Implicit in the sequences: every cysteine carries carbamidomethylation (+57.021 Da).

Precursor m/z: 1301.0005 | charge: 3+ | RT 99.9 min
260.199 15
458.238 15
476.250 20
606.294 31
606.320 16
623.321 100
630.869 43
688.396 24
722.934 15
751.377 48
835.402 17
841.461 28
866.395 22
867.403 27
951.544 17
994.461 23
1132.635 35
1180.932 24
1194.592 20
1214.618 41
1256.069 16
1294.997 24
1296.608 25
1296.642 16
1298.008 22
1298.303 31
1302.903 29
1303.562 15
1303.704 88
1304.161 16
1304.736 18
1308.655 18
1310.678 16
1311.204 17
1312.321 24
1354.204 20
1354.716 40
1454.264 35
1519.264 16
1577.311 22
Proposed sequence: FLTNFQDQSLSDSMLICDLIDAIKPGSIQYNLLK - strong
Calculated mass: 3899.9689 Da
Intensity explained: 46%
Backbone bonds with an ion: 11 of 33
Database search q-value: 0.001
Termini: one end was not made by the enzyme
Residues the ladder does not order: F1-N4, S9-L10, D12-D21, A22-I23, P25-L32, L33-K34
Fragment annotation: 623.321 = b5+, 751.377 = b6+, 630.869 = y11++, 1354.716 = y24++ M+1, 1132.635 = y10+, 1454.264 = y26++, 606.294 = b5-NH3+, 1294.997 = precursor-H2O+++, 994.461 = b8+, 866.395 = b7+, 1354.204 = y24++, 476.250 = b4+, 1310.678 = y23++, 458.238 = b4-H2O+, 260.199 = y2+, 722.934 = y13++

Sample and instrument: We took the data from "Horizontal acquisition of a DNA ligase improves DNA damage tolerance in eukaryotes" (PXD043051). Species sampled: Adineta vaga. Recorded for this sample: material: whole animal soluble protein extract. The protease used was trypsin. Which instrument? timsTOF Pro.